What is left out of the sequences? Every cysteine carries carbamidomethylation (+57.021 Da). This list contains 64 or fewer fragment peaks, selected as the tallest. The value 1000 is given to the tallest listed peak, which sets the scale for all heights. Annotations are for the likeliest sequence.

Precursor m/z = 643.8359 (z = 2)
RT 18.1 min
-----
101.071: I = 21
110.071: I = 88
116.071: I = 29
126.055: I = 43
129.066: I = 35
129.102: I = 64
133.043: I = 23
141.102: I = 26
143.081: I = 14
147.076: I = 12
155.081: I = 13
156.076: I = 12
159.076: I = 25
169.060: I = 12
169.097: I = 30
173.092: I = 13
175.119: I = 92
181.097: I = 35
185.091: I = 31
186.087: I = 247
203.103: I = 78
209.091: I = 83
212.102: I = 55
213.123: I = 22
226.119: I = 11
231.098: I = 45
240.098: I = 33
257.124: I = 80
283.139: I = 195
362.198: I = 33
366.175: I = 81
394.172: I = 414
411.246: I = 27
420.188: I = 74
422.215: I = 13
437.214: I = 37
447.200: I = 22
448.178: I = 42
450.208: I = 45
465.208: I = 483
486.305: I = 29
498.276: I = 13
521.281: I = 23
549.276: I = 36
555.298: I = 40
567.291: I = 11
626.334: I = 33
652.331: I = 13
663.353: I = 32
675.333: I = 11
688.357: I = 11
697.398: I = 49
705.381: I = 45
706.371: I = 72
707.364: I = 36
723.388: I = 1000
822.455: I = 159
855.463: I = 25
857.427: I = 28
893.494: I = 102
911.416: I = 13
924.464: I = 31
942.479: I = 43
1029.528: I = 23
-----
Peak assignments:
175.119 → y1
411.246 → y3
498.276 → y4
555.298 → y5
626.334 → y6
723.388 → y7
362.198 → y7^2
822.455 → y8
893.494 → y9
209.091 → b2
394.172 → b4
465.208 → b5
705.381 → y7-H2O
447.200 → b5-H2O
448.178 → b5-NH3
181.097 → a2
366.175 → a4
437.214 → a5
129.066 → internal-AG
141.102 → internal-PA-CO
155.081 → internal-PG
169.097 → internal-PA
186.087 → internal-GQ
226.119 → internal-PAG
257.124 → internal-GQA
283.139 → internal-PGQ
450.208 → internal-PAGSH
549.276 → internal-PAGSHV
101.071 → Imm-Q
110.071 → Imm-H
Candidates, best first:
1) (-17.03)-QPGQAVPAGSHVR: almost certain
Mods: cyclisation to pyroglutamate on the N-terminus | Elemental formula: C55H87N19O17 | Calculated mass: 1285.6527 Da | Mass error: +3.5 ppm | Matched intensity: 77% | Cleavages seen: 9 of 12 | Protein match: Nucleotide exchange factor SIL1 (SIL1, Q9H173) | Protein positions: 80-92 | Taxon: Homo sapiens | Stretches of unproven order: Q1-P2, G3-Q4, H11-V12

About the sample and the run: The sample was obtained from Homo sapiens. The study asks why the celiac disease associated HLA-DQ variants DQ2.5, DQ2.2 and DQ7.5 carry different disease risks by comparing the self-peptides they present. HLA-DQ molecules were affinity purified from nine EBV-transformed B-lymphoblastoid cell lines, three per DQ type, and the bound peptides were eluted. Each cell line had two biological experiments, each run in triplicate by LC-MS/MS, for label-free relative quantification and binding motif analysis. Conditions of this sample: strain: EBV-transformed B-lymphoblastoid cell line; material: cells; medium: RPMI with 10% fetal calf serum; extract: HLA-DQ bound peptides, anti-DQ affinity purification and acid elution; method: nano-LC C18, Q Exactive data-dependent acquisition, positive mode. Dissociation method: HCD.